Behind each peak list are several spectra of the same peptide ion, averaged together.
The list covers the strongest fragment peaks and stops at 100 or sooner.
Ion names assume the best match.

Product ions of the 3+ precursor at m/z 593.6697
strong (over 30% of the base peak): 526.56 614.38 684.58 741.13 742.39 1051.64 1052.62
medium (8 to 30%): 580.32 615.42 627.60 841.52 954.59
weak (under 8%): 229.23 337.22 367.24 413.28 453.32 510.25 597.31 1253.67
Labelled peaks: 614.38: y5, 742.39: y6, 841.52: y7, 954.59: y8, 1051.64: y9, 526.56: y9^2+, 1253.67: y11, 627.60: y11^2+, 684.58: y12^2+, 741.13: y13^2+, 413.28: b8^2+, 580.32: b6-NH3, 615.42: y5 isotope, 1052.62: y9 isotope
Plausible peptides: {"QAVLNAMPLVKPDQVR": "very high"}
Mods: none; Calculated mass: 1777.9873 Da; Explained intensity: 95%; Cleavages seen: 8 of 15; Taxon: Escherichia coli; Residues whose order the peaks leave open: Q1-V3, A6-M7, P12-R16

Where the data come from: The sample originates from Escherichia coli. The technique used to fragment the peptides was HCD. Low-resolution MS/MS; allow 0.5 m/z on fragment masses.